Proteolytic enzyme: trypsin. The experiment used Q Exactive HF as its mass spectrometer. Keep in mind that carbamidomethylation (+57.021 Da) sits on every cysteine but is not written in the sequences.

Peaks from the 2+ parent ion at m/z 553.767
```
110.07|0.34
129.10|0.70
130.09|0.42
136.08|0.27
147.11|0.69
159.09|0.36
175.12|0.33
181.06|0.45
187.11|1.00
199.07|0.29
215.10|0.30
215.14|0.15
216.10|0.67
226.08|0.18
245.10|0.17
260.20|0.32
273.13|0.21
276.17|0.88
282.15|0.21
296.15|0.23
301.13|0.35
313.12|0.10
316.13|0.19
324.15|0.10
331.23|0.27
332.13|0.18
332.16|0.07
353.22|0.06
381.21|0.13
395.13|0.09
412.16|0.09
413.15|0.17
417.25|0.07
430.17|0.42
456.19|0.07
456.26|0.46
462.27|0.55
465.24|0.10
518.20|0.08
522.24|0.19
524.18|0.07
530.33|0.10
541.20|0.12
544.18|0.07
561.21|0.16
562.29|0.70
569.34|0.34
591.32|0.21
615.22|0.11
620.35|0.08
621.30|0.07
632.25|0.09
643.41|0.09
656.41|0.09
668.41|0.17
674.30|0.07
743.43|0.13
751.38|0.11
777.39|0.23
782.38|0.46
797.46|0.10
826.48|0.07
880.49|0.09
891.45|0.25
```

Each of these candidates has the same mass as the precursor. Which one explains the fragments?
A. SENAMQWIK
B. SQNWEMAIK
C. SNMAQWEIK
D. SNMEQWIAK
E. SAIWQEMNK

It is B, SQNWEMAIK. b and y ions that find a matching peak: 2 for A, 8 for B, 2 for C, 2 for D and 1 for E.

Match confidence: 0.99
Fragment annotation: 129.10 [y1-H2O], 130.09 [y1-NH3], 147.11 [y1], 159.09 [imm. W], 199.07 [b2-NH3], 216.10 [b2], 260.20 [y2], 313.12 [b3-NH3], 331.23 [y3], 332.13 [internal EMA], 412.16 [internal NWE-H2O], 430.17 [internal NWE], 462.27 [y4], 518.20 [internal WEMA], 561.21 [internal NWEM], 591.32 [y5], 777.39 [y6], 891.45 [y7]